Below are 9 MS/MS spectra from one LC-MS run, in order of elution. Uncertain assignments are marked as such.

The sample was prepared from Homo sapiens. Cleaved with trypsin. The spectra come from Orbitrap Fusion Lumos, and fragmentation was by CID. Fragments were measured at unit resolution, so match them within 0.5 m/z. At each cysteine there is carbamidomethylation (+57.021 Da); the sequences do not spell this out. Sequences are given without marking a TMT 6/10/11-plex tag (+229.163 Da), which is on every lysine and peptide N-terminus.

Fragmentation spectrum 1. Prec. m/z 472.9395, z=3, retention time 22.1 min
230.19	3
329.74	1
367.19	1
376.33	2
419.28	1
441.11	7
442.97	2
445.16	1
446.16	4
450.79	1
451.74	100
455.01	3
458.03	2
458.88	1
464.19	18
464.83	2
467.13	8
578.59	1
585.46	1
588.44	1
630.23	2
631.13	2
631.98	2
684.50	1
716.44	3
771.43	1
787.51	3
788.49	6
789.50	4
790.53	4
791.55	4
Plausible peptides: {"REAM[+15.9949]PNPK": "moderate, 70%"}
Marked peaks: 376.33: y1 | 451.74: y6 2+ | 464.19: b6-NH3 2+ or b6-H2O 2+ | 467.13: p-H2O 3+ | 716.44: b4-NH3

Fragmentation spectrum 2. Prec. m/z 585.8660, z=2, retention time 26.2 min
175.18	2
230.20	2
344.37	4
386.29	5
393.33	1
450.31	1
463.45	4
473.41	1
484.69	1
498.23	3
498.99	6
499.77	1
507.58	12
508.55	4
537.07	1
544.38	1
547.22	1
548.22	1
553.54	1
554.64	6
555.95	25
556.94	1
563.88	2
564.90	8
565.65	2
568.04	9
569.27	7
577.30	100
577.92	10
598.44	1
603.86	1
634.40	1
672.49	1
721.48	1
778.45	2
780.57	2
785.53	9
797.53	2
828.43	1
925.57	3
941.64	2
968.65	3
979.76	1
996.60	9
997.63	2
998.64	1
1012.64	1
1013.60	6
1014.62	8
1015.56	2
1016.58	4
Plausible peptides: {"RLQAVQAR": "very strong, 99%"}
Theoretical neutral mass: 1169.7196 Da; Precursor error: -1.8 ppm; Backbone bonds with an ion: 4 of 7; Source protein: E3 ubiquitin-protein ligase HUWE1 (HUWE1, Q7Z6Z7)
Marked peaks: 175.18: y1 | 386.29: b1 | 577.30: p-H2O 2+ | 785.53: y7 | 797.53: b5 | 925.57: b6 | 968.65: a7 | 996.60: b7 | 997.63: b7 13C

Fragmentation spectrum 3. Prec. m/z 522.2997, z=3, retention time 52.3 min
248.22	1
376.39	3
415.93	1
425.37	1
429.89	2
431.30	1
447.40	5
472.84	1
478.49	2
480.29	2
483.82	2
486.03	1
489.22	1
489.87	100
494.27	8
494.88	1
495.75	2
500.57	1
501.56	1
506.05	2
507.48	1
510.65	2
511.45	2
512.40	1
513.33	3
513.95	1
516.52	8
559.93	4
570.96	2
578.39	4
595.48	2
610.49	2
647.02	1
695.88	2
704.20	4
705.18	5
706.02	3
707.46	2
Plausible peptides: {"RGSLSQEMAK": "strong, 90%"}
Theoretical neutral mass: 1563.8809 Da; Precursor error: -2.3 ppm; Backbone bonds with an ion: 4 of 9; Source protein: Biorientation of chromosomes in cell division protein 1-like 1 (BOD1L1, Q8NFC6)
Marked peaks: 376.39: y1 | 429.89: b6 2+ | 447.40: y2 | 494.27: b7 2+ | 513.33: b3-NH3 | 516.52: p-H2O 3+ | 559.93: b8 2+ | 578.39: y3

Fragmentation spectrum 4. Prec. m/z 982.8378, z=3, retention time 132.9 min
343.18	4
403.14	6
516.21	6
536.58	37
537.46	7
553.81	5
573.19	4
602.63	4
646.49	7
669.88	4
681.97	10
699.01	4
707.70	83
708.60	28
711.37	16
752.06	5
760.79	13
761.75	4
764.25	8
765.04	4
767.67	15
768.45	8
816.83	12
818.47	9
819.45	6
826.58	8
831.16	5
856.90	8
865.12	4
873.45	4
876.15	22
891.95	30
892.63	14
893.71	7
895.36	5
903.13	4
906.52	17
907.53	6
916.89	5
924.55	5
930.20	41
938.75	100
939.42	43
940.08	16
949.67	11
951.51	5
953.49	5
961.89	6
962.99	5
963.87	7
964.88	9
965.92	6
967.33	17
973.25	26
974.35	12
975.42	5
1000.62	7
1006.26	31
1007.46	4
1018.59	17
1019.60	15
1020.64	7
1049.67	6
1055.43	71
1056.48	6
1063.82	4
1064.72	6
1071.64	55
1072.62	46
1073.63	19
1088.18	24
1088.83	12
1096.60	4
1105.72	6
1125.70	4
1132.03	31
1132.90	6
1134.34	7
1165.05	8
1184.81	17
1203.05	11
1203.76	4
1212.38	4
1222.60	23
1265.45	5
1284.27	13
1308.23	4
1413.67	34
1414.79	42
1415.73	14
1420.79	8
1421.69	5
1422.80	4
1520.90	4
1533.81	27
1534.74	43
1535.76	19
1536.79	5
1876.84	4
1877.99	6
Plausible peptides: {"DLCSITVSGEEIPNMPPEMQLK": "strong, 90%"}
Theoretical neutral mass: 2945.4954 Da; Precursor error: -1.3 ppm; Backbone bonds with an ion: 7 of 21; Source protein: Glomulin (GLMN, Q92990)
Marked peaks: 536.58: y7 2+ | 707.70: y10 2+ | 764.25: y11 2+ | 767.67: b12 2+ | 818.47: b5 | 819.45: b5 13C | 938.75: b15 2+ | 964.88: y15 2+ | 1000.62: b7-H2O | 1018.59: b7 | 1071.64: y7 | 1072.62: y7 13C | 1105.72: b8 | 1165.05: y19 2+ | 1184.81: y8-H2O | 1413.67: y10 | 1420.79: b11 | 1421.69: b11 13C | 1533.81: b12

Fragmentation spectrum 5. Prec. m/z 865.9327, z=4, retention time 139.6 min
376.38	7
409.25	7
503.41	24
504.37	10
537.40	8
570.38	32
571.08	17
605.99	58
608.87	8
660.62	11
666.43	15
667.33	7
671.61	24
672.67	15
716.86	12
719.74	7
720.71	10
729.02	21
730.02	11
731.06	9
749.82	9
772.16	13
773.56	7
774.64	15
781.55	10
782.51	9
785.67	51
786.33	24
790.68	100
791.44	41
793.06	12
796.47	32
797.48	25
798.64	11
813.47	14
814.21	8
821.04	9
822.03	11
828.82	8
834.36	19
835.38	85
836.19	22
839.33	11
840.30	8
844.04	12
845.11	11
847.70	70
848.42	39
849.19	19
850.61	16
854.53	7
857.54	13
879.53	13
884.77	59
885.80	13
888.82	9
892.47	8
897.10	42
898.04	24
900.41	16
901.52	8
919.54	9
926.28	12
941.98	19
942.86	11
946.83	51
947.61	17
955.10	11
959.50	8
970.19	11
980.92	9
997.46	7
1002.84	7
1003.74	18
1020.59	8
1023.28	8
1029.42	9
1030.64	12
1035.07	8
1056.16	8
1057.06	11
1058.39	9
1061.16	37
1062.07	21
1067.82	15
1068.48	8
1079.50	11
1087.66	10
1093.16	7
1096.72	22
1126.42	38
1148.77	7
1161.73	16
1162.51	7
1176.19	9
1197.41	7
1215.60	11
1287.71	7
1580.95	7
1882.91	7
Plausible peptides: {"LCPPVSGQAAMDIVVNPPVAGEESFEQFSR": "very strong, 99%"}
Theoretical neutral mass: 3459.7006 Da; Precursor error: +0.3 ppm; Backbone bonds with an ion: 17 of 29; Source protein: Alanine aminotransferase 2 (GPT2, Q8TD30)
Marked peaks: 409.25: y3 | 503.41: b2 | 504.37: b2 13C | 537.40: y4 | 570.38: b9 2+ | 605.99: b10 2+ | 666.43: y5 | 667.33: y5 13C | 785.67: b13 2+ | 790.68: y14 2+ | 796.47: b5 | 813.47: y6 | 847.70: y15 2+ | 884.77: b15 2+ | 897.10: y16 2+ | 900.41: y7 | 901.52: y7 13C | 941.98: b16 2+ | 946.83: y17 2+ | 1002.84: y18 2+ | 1029.42: y8 | 1068.48: b8 | 1126.42: y20 2+ | 1161.73: y21 2+ | 1215.60: y10

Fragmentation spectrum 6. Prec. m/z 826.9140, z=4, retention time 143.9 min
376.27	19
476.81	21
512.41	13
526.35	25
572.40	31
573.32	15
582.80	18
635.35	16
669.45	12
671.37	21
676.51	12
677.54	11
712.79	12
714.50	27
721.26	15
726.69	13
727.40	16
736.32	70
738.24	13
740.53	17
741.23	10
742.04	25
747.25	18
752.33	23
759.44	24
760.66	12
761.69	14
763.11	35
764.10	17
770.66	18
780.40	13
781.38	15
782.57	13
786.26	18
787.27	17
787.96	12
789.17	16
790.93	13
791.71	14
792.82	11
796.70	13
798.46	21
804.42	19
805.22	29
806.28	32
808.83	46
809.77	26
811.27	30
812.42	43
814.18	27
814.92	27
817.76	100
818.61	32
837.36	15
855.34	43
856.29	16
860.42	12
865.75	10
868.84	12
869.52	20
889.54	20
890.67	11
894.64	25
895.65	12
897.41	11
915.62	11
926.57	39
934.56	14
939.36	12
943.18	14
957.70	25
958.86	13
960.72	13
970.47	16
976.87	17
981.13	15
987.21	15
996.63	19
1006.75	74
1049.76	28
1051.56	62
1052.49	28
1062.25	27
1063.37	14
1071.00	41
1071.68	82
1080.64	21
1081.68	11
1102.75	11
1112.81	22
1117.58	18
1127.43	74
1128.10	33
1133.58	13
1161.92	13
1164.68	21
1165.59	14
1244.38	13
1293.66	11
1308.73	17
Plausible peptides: {"FEEYGPVIECDIVKDYAFVHMER": "very strong, 99%"}
Theoretical neutral mass: 3303.6350 Da; Precursor error: -2.5 ppm; Backbone bonds with an ion: 13 of 22
Marked peaks: 572.40: y4 | 573.32: y4 13C | 635.35: b3 | 671.37: y5 | 763.11: y10 2+ | 780.40: b4-H2O | 798.46: b4 | 812.42: y11 2+ | 817.76: y18 3+ | 855.34: b5 | 856.29: b5 13C | 889.54: y7 | 890.67: y7 13C | 926.57: y13 2+ | 1006.75: y14 2+ | 1051.56: b7 | 1071.00: y15 2+ | 1127.43: b15 2+ or y16 2+ | 1164.68: b8 | 1165.59: b8 13C | 1244.38: b17 2+ | 1293.66: b9

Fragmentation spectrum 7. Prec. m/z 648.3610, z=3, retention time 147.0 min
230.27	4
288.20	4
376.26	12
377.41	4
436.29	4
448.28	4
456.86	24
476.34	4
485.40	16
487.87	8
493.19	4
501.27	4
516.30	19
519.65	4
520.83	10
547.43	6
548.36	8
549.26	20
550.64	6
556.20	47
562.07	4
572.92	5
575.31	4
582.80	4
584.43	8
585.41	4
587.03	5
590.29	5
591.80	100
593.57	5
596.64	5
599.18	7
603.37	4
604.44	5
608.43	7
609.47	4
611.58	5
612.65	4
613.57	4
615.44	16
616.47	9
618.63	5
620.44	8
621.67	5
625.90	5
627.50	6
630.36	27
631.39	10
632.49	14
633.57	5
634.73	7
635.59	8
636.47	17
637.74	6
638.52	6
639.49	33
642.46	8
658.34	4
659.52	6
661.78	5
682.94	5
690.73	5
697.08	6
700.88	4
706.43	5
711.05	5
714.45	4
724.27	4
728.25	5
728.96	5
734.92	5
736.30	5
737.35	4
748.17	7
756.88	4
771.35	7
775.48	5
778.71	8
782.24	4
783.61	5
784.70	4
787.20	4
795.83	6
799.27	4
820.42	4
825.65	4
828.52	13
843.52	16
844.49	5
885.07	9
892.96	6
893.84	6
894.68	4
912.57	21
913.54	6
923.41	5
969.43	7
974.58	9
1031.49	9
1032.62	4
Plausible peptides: {"IELEEMGPSLDLVLR": "very strong, 99%"}
Theoretical neutral mass: 1942.0648 Da; Precursor error: -1.9 ppm; Backbone bonds with an ion: 7 of 14; Source protein: Ribosome production factor 2 homolog (RPF2, Q9H7B2)
Marked peaks: 288.20: y2 | 456.86: y8 2+ | 485.40: y9 2+ | 487.87: b6 2+ | 516.30: b7 2+ | 556.20: b8-H2O 2+ | 615.44: y5 | 714.45: b4 | 828.52: b13 2+ | 843.52: b5 | 844.49: b5 13C | 885.07: b14 2+ | 912.57: y8 | 913.54: y8 13C | 974.58: b6 | 1031.49: b7 | 1032.62: b7 13C

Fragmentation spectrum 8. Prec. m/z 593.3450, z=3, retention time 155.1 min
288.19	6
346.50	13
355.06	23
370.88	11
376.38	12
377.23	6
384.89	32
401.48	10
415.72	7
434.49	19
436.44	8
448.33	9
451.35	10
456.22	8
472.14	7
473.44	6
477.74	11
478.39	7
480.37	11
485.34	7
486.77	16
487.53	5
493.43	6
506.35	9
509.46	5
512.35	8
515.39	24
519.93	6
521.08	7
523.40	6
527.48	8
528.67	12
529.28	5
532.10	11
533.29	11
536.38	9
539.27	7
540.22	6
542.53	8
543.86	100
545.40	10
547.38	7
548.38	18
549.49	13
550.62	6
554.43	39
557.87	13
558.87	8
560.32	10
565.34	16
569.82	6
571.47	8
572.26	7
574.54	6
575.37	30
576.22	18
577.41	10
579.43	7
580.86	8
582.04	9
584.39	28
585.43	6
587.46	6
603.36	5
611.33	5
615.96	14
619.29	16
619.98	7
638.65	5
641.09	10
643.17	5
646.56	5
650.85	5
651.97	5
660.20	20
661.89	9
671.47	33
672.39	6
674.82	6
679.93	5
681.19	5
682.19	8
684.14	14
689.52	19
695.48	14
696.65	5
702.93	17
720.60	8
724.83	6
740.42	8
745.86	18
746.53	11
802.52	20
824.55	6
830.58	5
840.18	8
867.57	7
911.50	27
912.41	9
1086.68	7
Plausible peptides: {"IAAWPVSEFFLIR": "strong, 90%"}
Theoretical neutral mass: 1777.0130 Da; Precursor error: +0.1 ppm; Backbone bonds with an ion: 10 of 12; Source protein: Dolichyldiphosphatase 1 (DOLPP1, Q86YN1)
Marked peaks: 288.19: y2 | 384.89: b5 2+ | 401.48: y3 | 434.49: b6 2+ | 456.22: y7 2+ | 477.74: b7 2+ | 485.34: b3 | 548.38: y4 | 554.43: y9 2+ | 615.96: b9 2+ | 671.47: b4 | 672.39: b4 13C | 689.52: b10 2+ | 695.48: y5 | 696.65: y5 13C | 745.86: b11 2+ | 802.52: b12 2+ | 824.55: y6 | 867.57: b6 | 911.50: y7 | 912.41: y7 13C

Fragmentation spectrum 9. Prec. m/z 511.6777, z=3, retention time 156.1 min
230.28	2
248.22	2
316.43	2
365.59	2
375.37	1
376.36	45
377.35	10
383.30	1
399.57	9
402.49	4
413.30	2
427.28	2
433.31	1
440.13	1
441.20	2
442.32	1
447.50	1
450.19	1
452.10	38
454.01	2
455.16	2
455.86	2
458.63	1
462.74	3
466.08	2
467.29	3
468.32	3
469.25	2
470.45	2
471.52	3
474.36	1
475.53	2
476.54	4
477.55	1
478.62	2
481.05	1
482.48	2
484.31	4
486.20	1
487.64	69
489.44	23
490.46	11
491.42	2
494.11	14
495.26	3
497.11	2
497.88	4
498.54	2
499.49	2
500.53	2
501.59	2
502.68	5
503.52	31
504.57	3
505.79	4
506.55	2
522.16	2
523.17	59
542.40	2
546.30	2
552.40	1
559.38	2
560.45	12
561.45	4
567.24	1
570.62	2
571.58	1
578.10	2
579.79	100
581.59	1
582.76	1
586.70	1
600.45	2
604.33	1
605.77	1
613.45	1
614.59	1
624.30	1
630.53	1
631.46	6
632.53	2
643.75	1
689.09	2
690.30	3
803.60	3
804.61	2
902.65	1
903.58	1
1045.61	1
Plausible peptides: {"ALLYLVAALK": "very strong, 99%"}
Theoretical neutral mass: 1532.0107 Da; Precursor error: +0.4 ppm; Backbone bonds with an ion: 5 of 9; Source protein: Fanconi anemia group G protein (FANCG, O15287)
Marked peaks: 316.43: y4 2+ | 376.36: y1 | 377.35: y1 13C | 402.49: b5 2+ | 452.10: b6 2+ | 487.64: b7 2+ | 489.44: y2 | 523.17: b8 2+ | 560.45: y3 | 561.45: y3 13C | 579.79: b9 2+ | 631.46: y4 | 632.53: y4 13C | 803.60: b5